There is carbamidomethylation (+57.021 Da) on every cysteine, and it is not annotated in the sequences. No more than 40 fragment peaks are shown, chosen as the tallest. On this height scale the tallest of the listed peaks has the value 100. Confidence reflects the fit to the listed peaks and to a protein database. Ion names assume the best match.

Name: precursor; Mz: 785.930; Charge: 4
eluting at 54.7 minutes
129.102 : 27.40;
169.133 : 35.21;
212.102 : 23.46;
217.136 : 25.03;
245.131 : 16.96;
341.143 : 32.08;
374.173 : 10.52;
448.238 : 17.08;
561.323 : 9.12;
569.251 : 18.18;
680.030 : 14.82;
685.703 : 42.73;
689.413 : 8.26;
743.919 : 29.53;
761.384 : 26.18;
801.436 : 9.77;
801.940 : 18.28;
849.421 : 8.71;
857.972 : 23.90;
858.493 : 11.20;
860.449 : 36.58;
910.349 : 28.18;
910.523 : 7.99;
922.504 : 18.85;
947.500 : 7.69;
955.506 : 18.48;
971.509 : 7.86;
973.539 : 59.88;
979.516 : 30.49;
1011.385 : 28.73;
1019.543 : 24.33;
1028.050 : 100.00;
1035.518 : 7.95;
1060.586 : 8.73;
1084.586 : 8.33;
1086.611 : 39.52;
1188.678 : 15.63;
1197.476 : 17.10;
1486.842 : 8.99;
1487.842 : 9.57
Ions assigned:
y4	448.24
y5 +L	561.32
y6 +K	689.41
y8 +EE	947.50
y9 +L	1060.59
y10 +K	1188.68
y13 +GLQ	1486.84
y13++	743.92
y14++ +D	801.44
y15++ +I	857.97
y16++ +E	922.50
y17++ +N	979.52
y18++ +P	1028.05
y18+++	685.70
y19++ +L	1084.59
b7	761.38
b8 +V	860.45
b9 +L	973.54
b10 +L	1086.61
y1-H2O	129.10
y18-NH3++	1019.54
b9-H2O	955.51
internal-PN	212.10
internal-PNE	341.14
internal-PNEID	569.25
y14++ M+1	801.94
y13 M+1	1487.84
Sequence: GKDLSM[+15.9949]IVLLPNEIDGLQKLEEKLTAEK - near certain
Modified residues: oxidation on M6
Formula: C138H238N34O46S
Explained intensity: 75%
Bond coverage: 15 of 27
Observed mass: 3139.691 Da
Residues the ladder does not order: G1-I7, G16-Q18, T25-K28

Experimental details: The sample analysed here came from Homo sapiens. The protein sample was treated with trypsin for digestion. Fragmentation type: HCD.